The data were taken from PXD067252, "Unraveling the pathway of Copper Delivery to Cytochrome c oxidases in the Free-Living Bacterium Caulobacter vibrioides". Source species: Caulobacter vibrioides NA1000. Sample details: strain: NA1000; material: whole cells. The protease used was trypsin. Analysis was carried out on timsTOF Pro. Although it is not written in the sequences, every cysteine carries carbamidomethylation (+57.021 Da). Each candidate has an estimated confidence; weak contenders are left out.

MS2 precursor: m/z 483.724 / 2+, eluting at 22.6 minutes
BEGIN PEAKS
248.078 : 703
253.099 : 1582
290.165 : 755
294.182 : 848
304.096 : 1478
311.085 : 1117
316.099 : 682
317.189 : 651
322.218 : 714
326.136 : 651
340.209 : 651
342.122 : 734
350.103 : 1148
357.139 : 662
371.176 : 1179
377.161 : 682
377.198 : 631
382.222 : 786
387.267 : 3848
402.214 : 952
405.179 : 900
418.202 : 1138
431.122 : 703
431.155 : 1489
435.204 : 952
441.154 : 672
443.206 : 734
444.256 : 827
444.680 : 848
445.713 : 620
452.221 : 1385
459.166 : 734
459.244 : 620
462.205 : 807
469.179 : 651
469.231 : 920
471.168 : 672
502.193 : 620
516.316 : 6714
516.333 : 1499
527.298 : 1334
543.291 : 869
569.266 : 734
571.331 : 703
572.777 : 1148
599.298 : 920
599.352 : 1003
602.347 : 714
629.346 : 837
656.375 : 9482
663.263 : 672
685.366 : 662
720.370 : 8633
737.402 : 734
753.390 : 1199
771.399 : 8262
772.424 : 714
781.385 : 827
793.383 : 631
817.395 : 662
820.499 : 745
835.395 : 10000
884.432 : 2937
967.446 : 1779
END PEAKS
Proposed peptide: MDGM[Oxidation]EVLR
Confidence: 99%
Alternative assignments: none close
Modifications: oxidation on M4
Calculated mass: 965.4310 Da
Share of listed intensity explained: 51%
Source protein: Two-component response regulator chvI (chvI, A0A0H3C437)
Location: 58-65
Precursor neutral mass: 965.433 Da
Stretches of unproven order: V6-R8
Labelled peaks:
- 835.395: y7
- 656.375: y6-CH4SO
- 720.370: y6
- 771.399: y7-CH4SO
- 516.316: y4
- 387.267: y3
- 304.096: b3
- 418.202: y7++
- 599.352: y5-CH4SO
- 817.395: y7-H2O